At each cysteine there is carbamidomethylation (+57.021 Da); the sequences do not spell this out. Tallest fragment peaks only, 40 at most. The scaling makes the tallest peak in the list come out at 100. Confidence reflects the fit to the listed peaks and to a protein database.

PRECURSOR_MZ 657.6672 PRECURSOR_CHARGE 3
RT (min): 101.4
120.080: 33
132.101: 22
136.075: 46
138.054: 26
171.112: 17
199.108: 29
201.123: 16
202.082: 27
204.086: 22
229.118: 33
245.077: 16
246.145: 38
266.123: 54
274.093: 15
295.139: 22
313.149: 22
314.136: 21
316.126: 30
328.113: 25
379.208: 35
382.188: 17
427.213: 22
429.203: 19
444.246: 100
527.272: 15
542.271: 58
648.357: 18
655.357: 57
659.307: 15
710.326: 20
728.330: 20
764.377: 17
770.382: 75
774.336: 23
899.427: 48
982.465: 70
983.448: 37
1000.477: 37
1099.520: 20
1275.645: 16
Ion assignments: 132.101 -> y1; 246.145 -> y2; 444.246 -> y4; 266.123 -> b2; 379.208 -> b3; 542.271 -> b4; 655.357 -> b5; 770.382 -> b6; 899.427 -> b7; 1000.477 -> b8; 764.377 -> b13^2; 229.118 -> y2-NH3; 427.213 -> y4-NH3; 982.465 -> b8-H2O; 983.448 -> b8-NH3; 171.112 -> internal PT-CO; 199.108 -> internal PT; 201.123 -> internal TV; 202.082 -> internal NS; 245.077 -> internal DE; 295.139 -> internal PTN-H2O; 313.149 -> internal PTN; 316.126 -> internal NSN; 136.075 -> immonium Y
Best match: HQLYIDETVNSNIPTNL
Estimated probability: 99%
Could also be: n/a
Modified residues: none
Chemical formula: C86H135N23O30
Mass error: +2.7 ppm
Cleavages seen: 10 of 16
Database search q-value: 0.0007
Protein: Fibrinogen beta chain (FGB, P02675)
Position in protein: 179-195
Species: Homo sapiens
Precursor neutral mass: 1969.980 Da
Specificity: one end was not made by the enzyme

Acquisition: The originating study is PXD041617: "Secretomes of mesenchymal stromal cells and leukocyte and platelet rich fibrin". Sample source (organism): Homo sapiens. Sample conditions: material: L-PRF conditioned medium; extract: conditioned medium, 3 kDa ultrafiltration. Proteins were proteolysed with trypsin. Mass spectrometer LTQ Orbitrap Elite, fragmentation HCD.